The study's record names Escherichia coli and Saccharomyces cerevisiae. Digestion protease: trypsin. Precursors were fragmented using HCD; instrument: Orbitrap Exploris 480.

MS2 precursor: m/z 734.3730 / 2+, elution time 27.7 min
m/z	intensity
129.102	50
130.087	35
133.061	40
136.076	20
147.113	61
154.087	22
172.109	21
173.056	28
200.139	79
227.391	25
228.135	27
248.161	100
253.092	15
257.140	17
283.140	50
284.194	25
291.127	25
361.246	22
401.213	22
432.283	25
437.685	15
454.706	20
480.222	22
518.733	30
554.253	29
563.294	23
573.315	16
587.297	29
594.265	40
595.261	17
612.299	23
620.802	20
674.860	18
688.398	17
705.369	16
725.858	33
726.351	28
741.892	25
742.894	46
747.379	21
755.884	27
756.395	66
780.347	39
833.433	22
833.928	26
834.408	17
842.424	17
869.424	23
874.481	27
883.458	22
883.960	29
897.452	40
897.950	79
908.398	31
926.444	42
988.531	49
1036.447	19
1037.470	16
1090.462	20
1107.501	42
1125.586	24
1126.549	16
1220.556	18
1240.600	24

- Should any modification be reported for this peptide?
  Nope.

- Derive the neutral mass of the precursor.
  Neutral mass: 1466.731 Da; formula: (m/z − 1.00728) × 2.

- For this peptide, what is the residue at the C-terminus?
  K = lysine.

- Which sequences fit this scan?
  NLDHNWQQALTK 0.99

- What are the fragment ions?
  147.113 y1+ | 248.161 y2+ | 361.246 y3+ | 432.283 y4+ | 688.398 y6+ | 874.481 y7+ | 988.531 y8+ | 1125.586 y9+ | 563.294 y9++ | 1240.600 y10+ | 620.802 y10++ | 228.135 b2+ | 480.222 b4+ | 594.265 b5+ | 780.347 b6+ | 908.398 b7+ | 454.706 b7++ | 1036.447 b8+ | 518.733 b8++ | 1107.501 b9+ | 554.253 b9++ | 129.102 y1-H2O+ | 130.087 y1-NH3+ | 612.299 y10-NH3++ | 1090.462 b9-NH3+ | 200.139 a2+ | 725.858 precursor-NH3++ | 253.092 int(DH)

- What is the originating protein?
  23S rRNA 5-hydroxycytidine C2501 synthase (rlhA, P76104, Escherichia coli), residues 393 to 404.

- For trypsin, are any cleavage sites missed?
  None were missed.

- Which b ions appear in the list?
  b2, b4, b5, b6, b7, b8 and b9.

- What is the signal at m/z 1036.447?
  At m/z 1036.447 the ion is b8+, which denotes the first 8 residues (NLDHNWQQ), charge 1+.